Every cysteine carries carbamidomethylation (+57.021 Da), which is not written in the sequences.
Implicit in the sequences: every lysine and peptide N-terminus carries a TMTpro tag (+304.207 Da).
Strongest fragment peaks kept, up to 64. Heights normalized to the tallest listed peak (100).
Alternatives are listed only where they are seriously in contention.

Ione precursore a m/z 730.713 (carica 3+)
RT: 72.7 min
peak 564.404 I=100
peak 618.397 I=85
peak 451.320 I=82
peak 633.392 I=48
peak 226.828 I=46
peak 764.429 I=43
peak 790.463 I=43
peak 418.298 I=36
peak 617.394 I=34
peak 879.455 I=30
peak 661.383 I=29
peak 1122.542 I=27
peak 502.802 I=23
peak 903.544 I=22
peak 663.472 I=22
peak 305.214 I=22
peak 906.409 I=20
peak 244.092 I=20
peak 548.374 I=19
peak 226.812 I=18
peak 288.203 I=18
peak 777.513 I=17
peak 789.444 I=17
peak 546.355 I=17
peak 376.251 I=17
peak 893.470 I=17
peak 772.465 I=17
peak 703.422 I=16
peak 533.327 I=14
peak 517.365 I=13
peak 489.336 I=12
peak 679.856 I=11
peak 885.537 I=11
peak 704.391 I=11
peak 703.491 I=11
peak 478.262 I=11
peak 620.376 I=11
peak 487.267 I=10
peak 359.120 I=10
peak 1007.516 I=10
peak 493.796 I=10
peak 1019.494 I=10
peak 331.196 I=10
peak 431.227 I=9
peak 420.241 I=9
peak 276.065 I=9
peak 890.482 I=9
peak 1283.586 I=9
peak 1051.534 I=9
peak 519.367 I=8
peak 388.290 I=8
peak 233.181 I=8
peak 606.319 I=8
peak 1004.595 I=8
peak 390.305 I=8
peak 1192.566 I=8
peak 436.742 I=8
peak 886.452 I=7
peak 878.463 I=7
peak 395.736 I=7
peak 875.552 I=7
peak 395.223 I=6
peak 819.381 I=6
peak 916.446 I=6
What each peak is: 305.214 (tag ion) | 359.120 (int DQD) | 390.305 (a_1) | 418.298 (b_1) | 451.320 (y_1) | 564.404 (y_2) | 633.392 (b_4) | 663.472 (y_3) | 764.429 (b_5) | 777.513 (y_4) | 879.455 (b_6) | 1007.516 (b_7) | 1122.542 (b_8)
Possible identities: {"LGGTMDQDCMNVLK": "near certain"}
Modified residues: only the fixed ones
Monoisotopic mass: 2189.1140 Da
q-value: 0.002
From protein: Dihydrolipoyl dehydrogenase (lpdA, Q6MJP0)
Residues: 211-224
Species: Bdellovibrio bacteriovorus
Neutral mass: 2189.117 Da
Residues the ladder does not order: G2-T4, C9-M10

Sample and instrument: The sample was taken from Bdellovibrio bacteriovorus HD100. Recorded for this sample: strain: HD100 and K-12 MG1655; material: cell pellet; genotype: wild type; medium: Ca/HEPES buffer. The digesting enzyme was trypsin. Instrument | Orbitrap Fusion Lumos.